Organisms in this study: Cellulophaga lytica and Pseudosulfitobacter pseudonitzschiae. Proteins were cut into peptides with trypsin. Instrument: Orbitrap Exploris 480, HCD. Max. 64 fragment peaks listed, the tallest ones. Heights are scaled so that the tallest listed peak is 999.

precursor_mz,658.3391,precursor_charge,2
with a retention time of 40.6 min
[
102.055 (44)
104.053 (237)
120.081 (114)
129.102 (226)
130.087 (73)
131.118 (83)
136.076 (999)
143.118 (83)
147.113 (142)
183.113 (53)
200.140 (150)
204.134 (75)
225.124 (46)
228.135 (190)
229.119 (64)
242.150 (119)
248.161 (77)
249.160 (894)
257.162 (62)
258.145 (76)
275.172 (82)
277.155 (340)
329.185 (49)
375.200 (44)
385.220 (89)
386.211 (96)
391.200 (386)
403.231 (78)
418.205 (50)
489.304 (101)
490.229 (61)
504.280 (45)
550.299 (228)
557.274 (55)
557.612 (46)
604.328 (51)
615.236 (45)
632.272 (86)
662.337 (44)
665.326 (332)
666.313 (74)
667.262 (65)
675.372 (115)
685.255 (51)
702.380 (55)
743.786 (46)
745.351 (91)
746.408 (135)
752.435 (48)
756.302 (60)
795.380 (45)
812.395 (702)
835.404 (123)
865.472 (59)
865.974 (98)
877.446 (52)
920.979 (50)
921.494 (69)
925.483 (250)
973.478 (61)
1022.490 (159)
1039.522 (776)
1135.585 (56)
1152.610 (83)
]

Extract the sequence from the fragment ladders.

The precursor appears at m/z 658.3391 with charge 2+; its neutral mass is 1314.664 Da.

Here is the y series, read from the C-terminus and starting from water plus a proton (19.018):
y1 147.113: +128.095 = K
y2 275.172: +128.059 = Q
y3 403.231: +128.059 = Q
y4 550.299: +147.068 = F
y5 665.326: +115.027 = D
y6 812.395: +147.069 = F
y7 925.483: +113.088 = L/I
y8 1039.522: +114.039 = N
y9 1152.610: +113.088 = L/I
Difference between MH+ and the last y ion: 163.06 = Y

b series from the N-terminal end, starting value H+ (1.007):
b2 277.155: +276.148 = a gap that fits L/I + Y (order open)
b3 391.200: +114.045 = N
b4 504.280: +113.080 = L/I

The matching peptide is YLNLFDFQQK; 1314.661 Da is its calculated mass. Caveat: nothing in these steps tells L from I.

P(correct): 99%
Marked peaks: 147.113 -> y(1)+ +K | 275.172 -> y(2)+ +Q | 403.231 -> y(3)+ +Q | 550.299 -> y(4)+ +F | 665.326 -> y(5)+ +D | 812.395 -> y(6)+ +F | 925.483 -> y(7)+ +L | 1039.522 -> y(8)+ +N | 1152.610 -> y(9)+ +L | 277.155 -> b(2)+ +YL | 391.200 -> b(3)+ +N | 504.280 -> b(4)+ +L | 129.102 -> y(1)-H2O+ | 130.087 -> y(1)-NH3+ | 257.162 -> y(2)-H2O+ | 258.145 -> y(2)-NH3+ | 385.220 -> y(3)-H2O+ | 1022.490 -> y(8)-NH3+ | 1135.585 -> y(9)-NH3+ | 249.160 -> a(2)+ | 200.140 -> internal-LN-CO | 228.135 -> internal-LN | 375.200 -> internal-NLF | 490.229 -> internal-NLFD | 120.081 -> Imm-F | 136.076 -> Imm-Y